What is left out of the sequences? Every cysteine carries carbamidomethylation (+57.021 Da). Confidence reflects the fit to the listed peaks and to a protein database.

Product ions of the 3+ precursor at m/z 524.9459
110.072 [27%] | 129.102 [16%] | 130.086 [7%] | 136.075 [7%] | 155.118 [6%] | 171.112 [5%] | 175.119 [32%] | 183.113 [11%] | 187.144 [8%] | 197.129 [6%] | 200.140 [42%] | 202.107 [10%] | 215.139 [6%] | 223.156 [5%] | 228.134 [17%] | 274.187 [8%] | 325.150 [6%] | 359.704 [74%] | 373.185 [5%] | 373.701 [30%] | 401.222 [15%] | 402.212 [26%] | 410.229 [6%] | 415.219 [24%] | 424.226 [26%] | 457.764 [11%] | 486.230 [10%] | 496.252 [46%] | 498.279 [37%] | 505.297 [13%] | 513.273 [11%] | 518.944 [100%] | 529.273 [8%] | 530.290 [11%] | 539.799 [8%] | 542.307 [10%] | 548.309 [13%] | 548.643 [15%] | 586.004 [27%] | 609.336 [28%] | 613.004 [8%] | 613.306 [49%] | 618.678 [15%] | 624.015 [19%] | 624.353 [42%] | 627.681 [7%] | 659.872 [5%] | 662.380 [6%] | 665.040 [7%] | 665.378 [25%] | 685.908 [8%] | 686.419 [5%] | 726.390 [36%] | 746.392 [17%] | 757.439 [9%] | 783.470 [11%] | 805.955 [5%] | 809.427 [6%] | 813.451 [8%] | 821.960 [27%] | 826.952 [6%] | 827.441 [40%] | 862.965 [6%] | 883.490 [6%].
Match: (pyro)-QLRDLHTLDSHVR - near certain, 99%
Modified residues: cyclisation to pyroglutamate on the N-terminus | Molecular formula: C67H109N23O21 | Theoretical neutral mass: 1571.8168 Da | Share of listed intensity explained: 48% | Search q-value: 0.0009 | Neutral mass: 1571.816 Da
Assignments: 110.072 imm(H) | 175.119 y1 | 187.144 internal-TL-CO | 197.129 a2 | 215.139 internal-TL | 274.187 y2 | 373.701 b6(2+) | 415.219 b7-H2O(2+) | 424.226 b7(2+) | 496.252 b4 | 498.279 y4 | 518.944 precursor-H2O(3+) | 529.273 b9-H2O(2+) | 530.290 y9-H2O(2+) | 609.336 b5 | 613.306 y5 | 726.390 y6 | 746.392 b6 | 809.427 y7-H2O | 827.441 y7

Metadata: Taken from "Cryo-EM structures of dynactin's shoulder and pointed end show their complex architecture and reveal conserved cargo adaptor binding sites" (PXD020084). Source organism: Homo sapiens. The enzyme used for digestion was trypsin. The experiment used Orbitrap Fusion Lumos as its mass spectrometer.